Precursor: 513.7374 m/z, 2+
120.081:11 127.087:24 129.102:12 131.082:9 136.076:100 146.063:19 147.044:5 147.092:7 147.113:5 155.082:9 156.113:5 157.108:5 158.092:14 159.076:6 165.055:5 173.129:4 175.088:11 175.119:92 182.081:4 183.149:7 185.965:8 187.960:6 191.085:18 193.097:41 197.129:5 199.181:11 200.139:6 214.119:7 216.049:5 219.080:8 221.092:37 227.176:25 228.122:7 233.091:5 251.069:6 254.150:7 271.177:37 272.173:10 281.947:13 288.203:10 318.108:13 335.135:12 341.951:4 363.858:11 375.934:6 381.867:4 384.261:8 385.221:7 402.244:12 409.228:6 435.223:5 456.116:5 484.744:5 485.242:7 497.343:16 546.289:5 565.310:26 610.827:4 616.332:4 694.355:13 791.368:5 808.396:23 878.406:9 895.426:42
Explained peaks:
mz,ion
175.119,y(1) +R
288.203,y(2) +I
402.244,y(3) +N
565.310,y(4) +Y
694.355,y(5) +E
808.396,y(6) +N
895.426,y(7) +S
219.080,b(2) +MS
157.108,y(1)-H2O
158.092,y(1)-NH3
271.177,y(2)-NH3
385.221,y(3)-NH3
791.368,y(6)-NH3
878.406,y(7)-NH3
191.085,a(2)
136.076,Imm-Y
Proposed sequence: MSNEYNIR, very strong
PTMs: none; Bonds covered: 7 of 7; From protein: Alanine dehydrogenase (GCM10007049_32840, A0A918UW08)

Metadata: Protein digestion was performed with trypsin.